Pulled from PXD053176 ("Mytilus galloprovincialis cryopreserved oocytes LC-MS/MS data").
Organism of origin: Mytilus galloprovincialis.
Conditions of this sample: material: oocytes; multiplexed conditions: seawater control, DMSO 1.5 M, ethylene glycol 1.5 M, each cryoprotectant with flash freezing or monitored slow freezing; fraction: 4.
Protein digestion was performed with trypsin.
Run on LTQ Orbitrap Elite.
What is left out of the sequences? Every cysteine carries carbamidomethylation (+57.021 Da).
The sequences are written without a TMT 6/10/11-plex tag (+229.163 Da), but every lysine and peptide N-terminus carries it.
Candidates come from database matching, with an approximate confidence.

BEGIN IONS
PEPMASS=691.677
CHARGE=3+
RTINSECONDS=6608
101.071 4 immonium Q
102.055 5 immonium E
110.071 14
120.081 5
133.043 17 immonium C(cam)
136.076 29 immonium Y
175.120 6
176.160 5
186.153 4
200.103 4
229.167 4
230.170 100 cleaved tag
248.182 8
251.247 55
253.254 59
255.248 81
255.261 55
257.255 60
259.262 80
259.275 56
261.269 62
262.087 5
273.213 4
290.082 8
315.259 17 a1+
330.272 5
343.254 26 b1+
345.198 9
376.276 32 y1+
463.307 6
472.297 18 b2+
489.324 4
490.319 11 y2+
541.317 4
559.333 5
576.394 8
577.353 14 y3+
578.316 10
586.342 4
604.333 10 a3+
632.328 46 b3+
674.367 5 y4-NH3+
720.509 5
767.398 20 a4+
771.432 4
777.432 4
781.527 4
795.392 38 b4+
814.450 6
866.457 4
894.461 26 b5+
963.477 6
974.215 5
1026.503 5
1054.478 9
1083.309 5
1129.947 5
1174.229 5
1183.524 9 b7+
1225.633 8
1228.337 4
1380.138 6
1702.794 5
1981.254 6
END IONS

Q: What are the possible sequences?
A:
* LECYVCEAQNSNK (almost certain, 99%)

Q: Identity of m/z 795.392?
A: The m/z 795.392 peak is b4+, meaning the first 4 residues (LECY), charge 1+.